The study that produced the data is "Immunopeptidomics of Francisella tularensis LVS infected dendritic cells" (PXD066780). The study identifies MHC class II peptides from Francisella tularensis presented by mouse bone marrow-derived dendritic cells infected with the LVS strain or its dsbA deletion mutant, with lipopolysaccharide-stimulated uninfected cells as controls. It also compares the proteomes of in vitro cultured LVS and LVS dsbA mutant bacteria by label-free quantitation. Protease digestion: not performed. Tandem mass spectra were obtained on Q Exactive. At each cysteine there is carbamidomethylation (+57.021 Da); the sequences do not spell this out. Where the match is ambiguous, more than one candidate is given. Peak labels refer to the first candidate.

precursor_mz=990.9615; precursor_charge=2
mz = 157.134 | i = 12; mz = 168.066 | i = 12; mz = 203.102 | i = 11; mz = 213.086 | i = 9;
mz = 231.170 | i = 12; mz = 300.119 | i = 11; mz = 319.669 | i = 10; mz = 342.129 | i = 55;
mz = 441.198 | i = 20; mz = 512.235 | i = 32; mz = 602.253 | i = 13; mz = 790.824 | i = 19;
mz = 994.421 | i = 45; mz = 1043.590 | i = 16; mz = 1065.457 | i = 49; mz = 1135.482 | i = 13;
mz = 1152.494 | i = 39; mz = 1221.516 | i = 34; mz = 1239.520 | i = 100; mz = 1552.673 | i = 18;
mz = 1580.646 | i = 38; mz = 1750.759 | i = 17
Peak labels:
231.170	y2 +LV
602.253	b5
994.421	b8 +TYQ
1065.457	b9 +A
1152.494	b10 +S
1239.520	b11 +S
1580.646	b14 +PDE
790.824	b14++
1750.759	b16 +VA
1221.516	b11-H2O
213.086	internal-PD
300.119	internal-SPD
342.129	internal-PDE
441.198	internal-PDEV
512.235	internal-PDEVA
Proposed sequence: SDENRTYQASSPDEVALV 0.90
Error: +0.6 ppm; Cleavages seen: 7 of 17; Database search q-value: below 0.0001; Protein match: Probable phospholipid-transporting ATPase IIB (Atp9b, P98195); Protein positions: 577-594; Organism: Mus musculus; Observed mass: 1979.908 Da; Order not shown by the fragments: S1-R5, T6-Q8, P12-E14, V15-A16, L17-V18